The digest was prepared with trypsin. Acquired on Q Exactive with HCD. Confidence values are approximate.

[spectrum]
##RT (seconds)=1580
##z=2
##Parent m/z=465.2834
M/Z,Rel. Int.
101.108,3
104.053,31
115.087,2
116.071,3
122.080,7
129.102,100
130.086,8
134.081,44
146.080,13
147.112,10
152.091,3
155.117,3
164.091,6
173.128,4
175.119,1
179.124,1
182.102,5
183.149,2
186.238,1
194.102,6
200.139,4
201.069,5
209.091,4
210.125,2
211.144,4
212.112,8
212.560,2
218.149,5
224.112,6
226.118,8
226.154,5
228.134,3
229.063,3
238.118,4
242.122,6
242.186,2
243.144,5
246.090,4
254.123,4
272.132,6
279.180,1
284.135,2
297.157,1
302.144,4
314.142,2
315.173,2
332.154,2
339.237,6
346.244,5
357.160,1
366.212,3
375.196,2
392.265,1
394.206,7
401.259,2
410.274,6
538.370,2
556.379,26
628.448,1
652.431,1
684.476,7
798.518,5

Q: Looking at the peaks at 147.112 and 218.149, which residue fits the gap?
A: Peak-to-peak difference 71.037; matches alanine (A), residue mass 71.037.

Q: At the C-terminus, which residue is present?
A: It is lysine (K).

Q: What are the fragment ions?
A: y1 (147.11), y2 (218.15), y3 (346.24), y5 (556.38), y6 (684.48), y7 (798.52), b2 (246.09), y1-H2O (129.10), y1-NH3 (130.09), y2-H2O (200.14), b2-NH3 (229.06), b3-NH3 (357.16), int(KPL) (339.24), int(PLKA) (410.27), imm K (101.11), imm M (104.05)

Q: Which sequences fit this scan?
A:
- MNKPLKAK (near certain)

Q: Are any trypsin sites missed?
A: 1 found, after K6.

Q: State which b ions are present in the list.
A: b2.

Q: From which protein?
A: Protein O-mannosyl-transferase TMTC3 (TMTC3, Q6ZXV5), residues 576 to 583.